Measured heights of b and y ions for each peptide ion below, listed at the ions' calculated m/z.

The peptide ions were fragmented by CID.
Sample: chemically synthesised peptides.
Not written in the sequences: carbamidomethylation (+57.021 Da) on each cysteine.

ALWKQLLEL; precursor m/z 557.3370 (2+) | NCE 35
<peaks>
mz 185.1284 intensity 3 b2
mz 250.1550 intensity 1 b4^2+
mz 261.1445 intensity 8 y2
mz 314.1843 intensity 2 b5^2+
mz 370.7263 intensity 1 b6^2+
mz 371.2078 intensity 3 b3
mz 372.2367 intensity 1 y6^2+
mz 374.2286 intensity 13 y3
mz 427.2683 intensity 11 b7^2+
mz 465.2764 intensity 13 y7^2+
mz 487.3126 intensity 8 y4
mz 491.7896 intensity 100 b8^2+
mz 499.3027 intensity 3 b4
mz 521.8184 intensity 2 y8^2+
mz 615.3712 intensity 3 y5
mz 627.3613 intensity 9 b5
mz 740.4454 intensity 21 b6
mz 743.4662 intensity 4 y6
mz 853.5294 intensity 35 b7
mz 929.5455 intensity 12 y7
mz 982.5720 intensity 20 b8
</peaks>

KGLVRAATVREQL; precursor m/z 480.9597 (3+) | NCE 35
<peaks>
mz 186.1237 intensity 1 b2
mz 260.1605 intensity 1 y2
mz 277.6923 intensity 1 b5^2+
mz 299.2078 intensity 1 b3
mz 313.2108 intensity 1 b6^2+
mz 322.6899 intensity 1 y5^2+
mz 348.7294 intensity 1 b7^2+
mz 373.2138 intensity 1 y6^2+
mz 389.2031 intensity 1 y3
mz 398.2762 intensity 1 b4
mz 399.2532 intensity 1 b8^2+
mz 448.7874 intensity 1 b9^2+
mz 522.3015 intensity 1 y9^2+
mz 545.3042 intensity 1 y4
mz 571.8356 intensity 3 y10^2+
mz 591.3593 intensity 1 b11^2+
mz 625.4144 intensity 1 b6
mz 628.3777 intensity 6 y11^2+
mz 644.3726 intensity 1 y5
mz 655.3886 intensity 2 b12^2+
mz 656.8884 intensity 100 y12^2+
mz 696.4515 intensity 1 b7
mz 745.4203 intensity 1 y6
mz 816.4574 intensity 1 y7
mz 887.4945 intensity 1 y8
mz 896.5676 intensity 1 b9
</peaks>

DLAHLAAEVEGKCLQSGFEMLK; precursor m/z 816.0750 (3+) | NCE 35
<peaks>
mz 229.1183 intensity 1 b2
mz 260.1969 intensity 3 y2
mz 300.1554 intensity 1 b3
mz 311.1714 intensity 1 b6^2+
mz 334.1778 intensity 1 y5^2+
mz 362.6885 intensity 1 y6^2+
mz 391.2374 intensity 4 y3
mz 406.2046 intensity 1 y7^2+
mz 411.2112 intensity 1 b8^2+
mz 437.2143 intensity 17 b4
mz 470.2339 intensity 2 y8^2+
mz 520.2800 intensity 4 y4
mz 525.2667 intensity 1 b10^2+
mz 526.7759 intensity 2 y9^2+
mz 550.2984 intensity 23 b5
mz 606.7912 intensity 6 y10^2+
mz 617.8250 intensity 2 b12^2+
mz 621.3355 intensity 17 b6
mz 667.3484 intensity 7 y5
mz 670.8387 intensity 6 y11^2+
mz 692.3726 intensity 17 b7
mz 697.8403 intensity 10 b13^2+
mz 699.3494 intensity 25 y12^2+
mz 724.3698 intensity 14 y6
mz 754.3823 intensity 14 b14^2+
mz 763.8707 intensity 8 y13^2+
mz 811.4019 intensity 1 y7
mz 821.4152 intensity 7 b8
mz 877.9262 intensity 14 y15^2+
mz 890.4384 intensity 4 b17^2+
mz 913.4448 intensity 34 y16^2+
mz 920.4836 intensity 19 b9
mz 939.4604 intensity 17 y8
mz 948.9633 intensity 100 y17^2+
mz 963.9725 intensity 5 b18^2+
mz 1005.5054 intensity 82 y18^2+
mz 1028.4939 intensity 19 b19^2+
mz 1049.5262 intensity 23 b10
mz 1052.5444 intensity 15 y9
mz 1074.0348 intensity 40 y19^2+
mz 1106.5476 intensity 6 b11
mz 1109.5533 intensity 19 y20^2+
mz 1150.5562 intensity 15 b21^2+
mz 1212.5752 intensity 23 y10
mz 1234.6426 intensity 7 b12
mz 1340.6702 intensity 1 y11
mz 1394.6732 intensity 1 b13
mz 1397.6915 intensity 4 y12
mz 1507.7573 intensity 1 b14
mz 1526.7341 intensity 1 y13
mz 1625.8026 intensity 1 y14
mz 1635.8159 intensity 1 b15
mz 1722.8479 intensity 1 b16
mz 1896.9194 intensity 1 y17
</peaks>

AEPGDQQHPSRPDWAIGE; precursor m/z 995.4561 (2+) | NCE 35
<peaks>
mz 318.1660 intensity 1 y3
mz 355.1612 intensity 1 b4
mz 389.2031 intensity 1 y4
mz 470.1881 intensity 1 b5
mz 524.2281 intensity 1 b10^2+
mz 564.2776 intensity 1 y10^2+
mz 575.2824 intensity 3 y5
mz 598.2467 intensity 1 b6
mz 602.2787 intensity 1 b11^2+
mz 632.8071 intensity 1 y11^2+
mz 690.3093 intensity 1 y6
mz 696.8364 intensity 1 y12^2+
mz 708.3185 intensity 2 b13^2+
mz 726.3053 intensity 2 b7
mz 760.8657 intensity 2 y13^2+
mz 787.3621 intensity 5 y7
mz 801.3582 intensity 5 b14^2+
mz 818.3792 intensity 1 y14^2+
mz 836.8768 intensity 10 b15^2+
mz 863.3642 intensity 15 b8
mz 893.4188 intensity 22 b16^2+
mz 895.4163 intensity 100 y16^2+
mz 921.9295 intensity 7 b17^2+
mz 943.4632 intensity 3 y8
mz 960.4170 intensity 2 b9
mz 1030.4952 intensity 1 y9
mz 1047.4490 intensity 1 b10
mz 1127.5480 intensity 28 y10
mz 1203.5502 intensity 6 b11
mz 1264.6069 intensity 7 y11
mz 1300.6029 intensity 1 b12
mz 1392.6655 intensity 1 y12
mz 1415.6299 intensity 7 b13
mz 1520.7241 intensity 1 y13
mz 1601.7091 intensity 1 b14
mz 1635.7510 intensity 1 y14
mz 1692.7725 intensity 1 y15
mz 1789.8252 intensity 1 y16
mz 1842.8518 intensity 1 b17
</peaks>

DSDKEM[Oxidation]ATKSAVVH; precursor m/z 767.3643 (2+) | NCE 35
<peaks>
mz 255.1452 intensity 17 y2
mz 318.0932 intensity 1 b3
mz 354.2136 intensity 6 y3
mz 397.1553 intensity 1 b7^2+
mz 425.2507 intensity 1 y4
mz 446.1881 intensity 6 b4
mz 447.6791 intensity 1 b8^2+
mz 480.2526 intensity 1 y9^2+
mz 512.2827 intensity 19 y5
mz 544.7739 intensity 1 y10^2+
mz 555.2426 intensity 3 b10^2+
mz 575.2308 intensity 18 b5
mz 590.7612 intensity 6 b11^2+
mz 608.8214 intensity 63 y11^2+
mz 640.2953 intensity 19 b12^2+
mz 640.3777 intensity 19 y6
mz 666.3348 intensity 11 y12^2+
mz 689.8296 intensity 26 b13^2+
mz 709.8508 intensity 83 y13^2+
mz 722.2662 intensity 18 b6
mz 741.4254 intensity 23 y7
mz 793.3033 intensity 10 b7
mz 812.4625 intensity 19 y8
mz 894.3510 intensity 10 b8
mz 959.4979 intensity 15 y9
mz 1022.4459 intensity 18 b9
mz 1088.5405 intensity 11 y10
mz 1109.4779 intensity 2 b10
mz 1180.5150 intensity 8 b11
mz 1216.6354 intensity 4 y11
mz 1279.5835 intensity 36 b12
mz 1378.6519 intensity 100 b13
</peaks>

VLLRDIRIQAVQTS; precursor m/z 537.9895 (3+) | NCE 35
<peaks>
mz 207.0975 intensity 7 y2
mz 213.1598 intensity 1 b2
mz 299.1896 intensity 3 b5^2+
mz 326.2438 intensity 1 b3
mz 335.1561 intensity 3 y3
mz 434.2245 intensity 2 y4
mz 482.3449 intensity 8 b4
mz 490.3242 intensity 3 b8^2+
mz 505.2617 intensity 2 y5
mz 508.2984 intensity 2 y9^2+
mz 554.3535 intensity 3 b9^2+
mz 565.8118 intensity 1 y10^2+
mz 589.8720 intensity 4 b10^2+
mz 597.3719 intensity 62 b5
mz 633.3203 intensity 1 y6
mz 639.4062 intensity 30 b11^2+
mz 700.4044 intensity 1 y12^2+
mz 703.4355 intensity 100 b12^2+
mz 746.4043 intensity 3 y7
mz 753.9594 intensity 80 b13^2+
mz 866.5571 intensity 1 b7
mz 902.5054 intensity 1 y8
mz 1015.5895 intensity 1 y9
</peaks>

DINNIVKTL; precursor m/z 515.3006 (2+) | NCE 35
<peaks>
mz 229.1183 intensity 18 b2
mz 233.1496 intensity 63 y2
mz 287.2021 intensity 1 y5^2+
mz 343.1612 intensity 19 b3
mz 344.2236 intensity 3 y6^2+
mz 361.2445 intensity 86 y3
mz 401.2451 intensity 16 y7^2+
mz 449.7533 intensity 42 b8^2+
mz 457.2041 intensity 15 b4
mz 460.3130 intensity 92 y4
mz 570.2882 intensity 93 b5
mz 573.3970 intensity 16 y5
mz 669.3566 intensity 100 b6
mz 687.4399 intensity 13 y6
mz 797.4516 intensity 43 b7
mz 801.4828 intensity 44 y7
mz 898.4993 intensity 53 b8
mz 914.5670 intensity 1 y8
</peaks>

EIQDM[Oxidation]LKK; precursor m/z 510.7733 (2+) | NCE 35
<peaks>
mz 147.1128 intensity 10 y1
mz 243.1339 intensity 12 b2
mz 268.1673 intensity 1 y4^2+
mz 275.2078 intensity 14 y2
mz 371.1925 intensity 8 b3
mz 388.2918 intensity 10 y3
mz 389.7100 intensity 36 y6^2+
mz 437.7206 intensity 2 b7^2+
mz 446.2520 intensity 56 y7^2+
mz 486.2195 intensity 17 b4
mz 535.3272 intensity 84 y4
mz 633.2549 intensity 12 b5
mz 650.3542 intensity 74 y5
mz 746.3389 intensity 21 b6
mz 778.4128 intensity 100 y6
mz 874.4339 intensity 22 b7
mz 891.4968 intensity 1 y7
</peaks>

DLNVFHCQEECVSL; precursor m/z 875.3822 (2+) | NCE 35
<peaks>
mz 318.2024 intensity 2 y3
mz 343.1612 intensity 4 b3
mz 442.2296 intensity 3 b4
mz 478.2330 intensity 7 y4
mz 507.7267 intensity 1 b8^2+
mz 572.2480 intensity 3 b9^2+
mz 581.2368 intensity 2 y9^2+
mz 589.2980 intensity 4 b5
mz 607.2756 intensity 4 y5
mz 636.7693 intensity 11 b10^2+
mz 654.7710 intensity 2 y10^2+
mz 704.3052 intensity 19 y11^2+
mz 716.7847 intensity 35 b11^2+
mz 726.3569 intensity 10 b6
mz 736.3182 intensity 6 y6
mz 761.3267 intensity 10 y12^2+
mz 766.3188 intensity 62 b12^2+
mz 809.8348 intensity 100 b13^2+
mz 817.8687 intensity 18 y13^2+
mz 864.3768 intensity 2 y7
mz 886.3876 intensity 2 b7
mz 1014.4462 intensity 10 b8
mz 1024.4073 intensity 3 y8
mz 1143.4888 intensity 15 b9
mz 1161.4663 intensity 3 y9
mz 1272.5314 intensity 25 b10
mz 1308.5348 intensity 5 y10
mz 1407.6031 intensity 4 y11
mz 1432.5620 intensity 10 b11
mz 1521.6461 intensity 1 y12
mz 1531.6304 intensity 7 b12
mz 1618.6625 intensity 1 b13
</peaks>

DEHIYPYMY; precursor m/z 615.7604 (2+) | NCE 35
<peaks>
mz 182.0812 intensity 14 y1
mz 245.0768 intensity 1 b2
mz 248.1135 intensity 1 b4^2+
mz 313.1216 intensity 18 y2
mz 382.1357 intensity 1 b3
mz 459.7032 intensity 2 b7^2+
mz 476.1850 intensity 2 y3
mz 495.2198 intensity 5 b4
mz 525.2235 intensity 100 b8^2+
mz 558.2469 intensity 1 y8^2+
mz 573.2377 intensity 42 y4
mz 658.2831 intensity 42 b5
mz 736.3011 intensity 4 y5
mz 755.3359 intensity 2 b6
mz 849.3851 intensity 1 y6
mz 918.3992 intensity 36 b7
mz 986.4440 intensity 1 y7
mz 1049.4397 intensity 87 b8
</peaks>

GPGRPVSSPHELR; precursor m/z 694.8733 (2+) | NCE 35
<peaks>
mz 212.1030 intensity 1 b3
mz 288.2030 intensity 35 y2
mz 326.1823 intensity 4 b7^2+
mz 368.2041 intensity 24 b4
mz 465.2568 intensity 1 b5
mz 486.7541 intensity 7 b10^2+
mz 511.2749 intensity 3 y9^2+
mz 551.2755 intensity 28 b11^2+
mz 554.3045 intensity 1 y4
mz 564.3253 intensity 4 b6
mz 589.3254 intensity 7 y10^2+
mz 607.8174 intensity 13 b12^2+
mz 617.8362 intensity 12 y11^2+
mz 651.3573 intensity 16 y5
mz 666.3625 intensity 5 y12^2+
mz 738.3893 intensity 14 y6
mz 825.4213 intensity 9 y7
mz 835.4421 intensity 1 b9
mz 924.4897 intensity 3 y8
mz 972.5010 intensity 9 b10
mz 1021.5425 intensity 100 y9
mz 1101.5436 intensity 71 b11
mz 1214.6277 intensity 18 b12
mz 1234.6650 intensity 2 y11
mz 1331.7179 intensity 1 y12
</peaks>

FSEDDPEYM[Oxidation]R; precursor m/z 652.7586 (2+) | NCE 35
<peaks>
mz 235.1077 intensity 7 b2
mz 322.1544 intensity 8 y2
mz 356.1602 intensity 9 y5^2+
mz 364.1503 intensity 3 b3
mz 413.6736 intensity 1 y6^2+
mz 471.1871 intensity 1 y7^2+
mz 479.1772 intensity 14 b4
mz 485.2177 intensity 14 y3
mz 535.7084 intensity 9 y8^2+
mz 579.2244 intensity 11 y9^2+
mz 594.2042 intensity 48 b5
mz 614.2603 intensity 5 y4
mz 691.2570 intensity 1 b6
mz 711.3130 intensity 100 y5
mz 820.2996 intensity 6 b7
mz 826.3400 intensity 29 y6
mz 941.3669 intensity 30 y7
mz 983.3629 intensity 4 b8
mz 1070.4095 intensity 22 y8
mz 1130.3983 intensity 3 b9
mz 1157.4415 intensity 5 y9
</peaks>

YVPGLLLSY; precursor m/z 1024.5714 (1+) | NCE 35
<peaks>
mz 360.1918 intensity 1 b3
mz 382.1973 intensity 1 y3
mz 417.2133 intensity 1 b4
mz 495.2813 intensity 1 y4
mz 530.2973 intensity 2 b5
mz 608.3654 intensity 1 y5
mz 643.3813 intensity 9 b6
mz 665.3868 intensity 1 y6
mz 756.4655 intensity 21 b7
mz 762.4396 intensity 100 y7
mz 843.4974 intensity 18 b8
mz 861.5081 intensity 1 y8
</peaks>

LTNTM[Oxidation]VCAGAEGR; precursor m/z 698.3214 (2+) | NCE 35
<peaks>
mz 215.1390 intensity 2 b2
mz 232.1404 intensity 14 y2
mz 329.1819 intensity 3 b3
mz 361.1830 intensity 19 y3
mz 410.1925 intensity 1 y8^2+
mz 430.2296 intensity 6 b4
mz 432.2201 intensity 9 y4
mz 483.7102 intensity 3 y9^2+
mz 489.2416 intensity 47 y5
mz 534.2341 intensity 8 y10^2+
mz 560.2787 intensity 44 y6
mz 577.2650 intensity 14 b5
mz 591.2555 intensity 29 y11^2+
mz 641.7794 intensity 14 y12^2+
mz 676.3334 intensity 25 b6
mz 720.3093 intensity 100 y7
mz 819.3777 intensity 84 y8
mz 836.3641 intensity 6 b7
mz 907.4012 intensity 7 b8
mz 964.4227 intensity 4 b9
mz 966.4131 intensity 30 y9
mz 1035.4598 intensity 7 b10
mz 1067.4608 intensity 26 y10
mz 1164.5023 intensity 13 b11
mz 1181.5038 intensity 12 y11
mz 1221.5238 intensity 3 b12
mz 1282.5514 intensity 1 y12
</peaks>